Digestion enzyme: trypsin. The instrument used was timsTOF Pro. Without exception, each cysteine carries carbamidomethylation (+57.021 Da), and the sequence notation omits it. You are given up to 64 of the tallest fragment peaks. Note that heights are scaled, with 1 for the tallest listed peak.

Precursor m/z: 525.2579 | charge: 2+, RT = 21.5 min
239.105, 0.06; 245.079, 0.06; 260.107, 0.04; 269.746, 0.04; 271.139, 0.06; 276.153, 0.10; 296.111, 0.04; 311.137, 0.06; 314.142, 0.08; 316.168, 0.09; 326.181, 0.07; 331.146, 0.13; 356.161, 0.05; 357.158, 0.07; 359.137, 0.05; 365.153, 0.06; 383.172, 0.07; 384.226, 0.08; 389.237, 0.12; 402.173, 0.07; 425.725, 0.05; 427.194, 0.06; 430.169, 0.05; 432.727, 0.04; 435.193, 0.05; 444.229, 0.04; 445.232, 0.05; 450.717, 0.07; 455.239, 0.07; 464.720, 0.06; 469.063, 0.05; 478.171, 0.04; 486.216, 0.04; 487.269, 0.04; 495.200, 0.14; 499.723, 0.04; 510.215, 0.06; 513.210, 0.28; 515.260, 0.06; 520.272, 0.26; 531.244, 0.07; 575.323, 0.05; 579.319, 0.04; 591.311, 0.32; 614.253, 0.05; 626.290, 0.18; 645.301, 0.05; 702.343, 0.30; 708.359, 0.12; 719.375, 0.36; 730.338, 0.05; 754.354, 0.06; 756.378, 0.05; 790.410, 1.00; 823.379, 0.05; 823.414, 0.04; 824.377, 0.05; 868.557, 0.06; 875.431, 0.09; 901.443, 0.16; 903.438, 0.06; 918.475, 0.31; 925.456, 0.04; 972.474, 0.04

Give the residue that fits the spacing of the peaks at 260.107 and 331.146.
For a gap of 71.039, the match is alanine (A), with residue mass 71.037.

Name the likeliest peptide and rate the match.
MQAQAMIEK
Estimated confidence: almost certain, 99%

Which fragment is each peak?
790.41,y7
719.38,y6
591.31,y5
918.48,y8
702.34,y6-NH3
513.21,b5-NH3
520.27,y4
901.44,y8-NH3
331.15,b3
389.24,y3
276.15,y2
316.17,internal AMI
271.14,internal AQA
260.11,b2
444.23,internal QAMI

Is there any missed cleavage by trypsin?
It has none.

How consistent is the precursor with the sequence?
The calculated value is m/z 525.2595, and the resulting error is -3.1 ppm.

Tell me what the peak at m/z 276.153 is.
m/z 276.153: y2, the last 2 residues (EK), charge 1+.

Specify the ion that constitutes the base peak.
The annotation at m/z 790.410 is y7, which stands for the last 7 residues (AQAMIEK), charge 1+.